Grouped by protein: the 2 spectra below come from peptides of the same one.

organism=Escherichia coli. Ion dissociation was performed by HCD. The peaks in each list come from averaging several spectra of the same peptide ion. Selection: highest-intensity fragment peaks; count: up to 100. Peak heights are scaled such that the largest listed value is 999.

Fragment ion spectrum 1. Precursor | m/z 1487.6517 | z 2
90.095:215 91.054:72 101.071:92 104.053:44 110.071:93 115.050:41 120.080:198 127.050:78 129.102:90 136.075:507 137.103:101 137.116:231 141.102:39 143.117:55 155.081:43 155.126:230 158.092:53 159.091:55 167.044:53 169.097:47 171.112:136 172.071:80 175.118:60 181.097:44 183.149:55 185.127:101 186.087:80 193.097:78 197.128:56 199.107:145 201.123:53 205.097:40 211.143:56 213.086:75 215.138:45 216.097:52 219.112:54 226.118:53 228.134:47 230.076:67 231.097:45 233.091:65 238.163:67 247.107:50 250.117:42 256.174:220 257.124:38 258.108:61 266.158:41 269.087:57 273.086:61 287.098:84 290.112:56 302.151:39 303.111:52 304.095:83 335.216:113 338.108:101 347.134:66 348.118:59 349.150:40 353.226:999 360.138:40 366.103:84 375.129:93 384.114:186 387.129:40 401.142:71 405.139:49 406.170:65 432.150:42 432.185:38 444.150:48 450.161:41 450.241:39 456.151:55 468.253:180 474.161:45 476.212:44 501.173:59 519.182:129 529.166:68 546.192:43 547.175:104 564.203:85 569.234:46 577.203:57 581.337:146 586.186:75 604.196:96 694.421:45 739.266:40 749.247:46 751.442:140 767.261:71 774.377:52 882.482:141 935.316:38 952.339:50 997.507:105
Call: GGDGNYGYNAATEEYGNMIDMGILDPTK(+8), probability 0.99
Fragment annotation: {"Imm-M": 104.053, "b2": 115.050, "Imm-Y": 136.075, "y1-H2O": 137.116, "internal-GI-CO": 143.117, "y1": 155.126, "internal-NA-CO": 158.092, "internal-GI": 171.112, "internal-GN": 172.071, "internal-PT-H2O": 181.097, "internal-NA": 186.087, "internal-PT": 199.107, "internal-DP": 213.086, "b3": 230.076, "internal-TE": 231.097, "y2-H2O": 238.163, "y2": 256.174, "internal-NAA": 257.124, "b4-H2O": 269.087, "b4": 287.098, "internal-MGI": 302.151, "internal-GNM": 303.111, "internal-DMG": 304.095, "y3-H2O": 335.216, "internal-YNA": 349.150, "y3": 353.226, "internal-TEE": 360.138, "b5-NH3": 384.114, "b5": 401.142, "internal-GYNA": 406.170, "internal-DGNY": 450.161, "y4-H2O": 450.241, "y4": 468.253, "b6-H2O": 546.192, "b6-NH3": 547.175, "b6": 564.203, "y5": 581.337, "b7-NH3": 604.196, "y6": 694.421, "y7": 751.442, "b8-NH3": 767.261, "y8": 882.482, "b10-NH3": 952.339, "y9": 997.507}

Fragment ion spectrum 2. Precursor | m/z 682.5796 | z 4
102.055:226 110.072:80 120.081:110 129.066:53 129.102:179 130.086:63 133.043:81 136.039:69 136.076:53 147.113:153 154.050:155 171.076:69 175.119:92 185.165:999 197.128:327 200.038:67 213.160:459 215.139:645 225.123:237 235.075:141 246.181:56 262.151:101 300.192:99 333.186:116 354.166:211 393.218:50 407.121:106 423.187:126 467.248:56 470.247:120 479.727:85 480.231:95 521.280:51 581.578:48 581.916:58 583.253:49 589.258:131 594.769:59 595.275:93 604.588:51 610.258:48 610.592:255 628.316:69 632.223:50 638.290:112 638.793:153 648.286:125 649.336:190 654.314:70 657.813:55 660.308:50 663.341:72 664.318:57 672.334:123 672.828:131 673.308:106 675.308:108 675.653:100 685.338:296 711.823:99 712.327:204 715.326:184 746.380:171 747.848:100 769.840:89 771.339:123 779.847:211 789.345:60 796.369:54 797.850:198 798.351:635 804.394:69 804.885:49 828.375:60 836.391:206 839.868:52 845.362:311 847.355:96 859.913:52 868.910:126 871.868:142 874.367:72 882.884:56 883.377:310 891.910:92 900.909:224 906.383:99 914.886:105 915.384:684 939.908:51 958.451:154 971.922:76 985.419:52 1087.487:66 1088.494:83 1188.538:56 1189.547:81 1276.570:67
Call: DGVSVAREIELEDKFENM(ox)GAQM(ox)VK, probability 0.99
Fragment annotation: {"Imm-E": 102.055, "Imm-F": 120.081, "y1-H2O": 129.102, "y1-NH3": 130.086, "y1": 147.113, "y2": 246.181, "y3": 393.218, "y4": 521.280, "y6": 649.336, "y11^2": 657.813, "y12^2": 715.326, "y13-CH4SO^2": 747.848, "y13-NH3^2": 771.339, "y13^2": 779.847, "y7": 796.369, "y14-CH4SO^2": 804.394, "y14-CH4SO^2 isotope": 804.885, "y14^2": 836.391, "y15-CH4SO^2": 868.910, "y15-H2O^2": 891.910, "y15^2": 900.909}

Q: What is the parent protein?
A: Chaperonin GroEL (groEL, P0A6F5).

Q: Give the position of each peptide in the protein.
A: DGVSVAREIELEDKFENMGAQMVK (52-75), GGDGNYGYNAATEEYGNMIDMGILDPTK (471-498).

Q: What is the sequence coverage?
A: 9% (52 of 548 residues).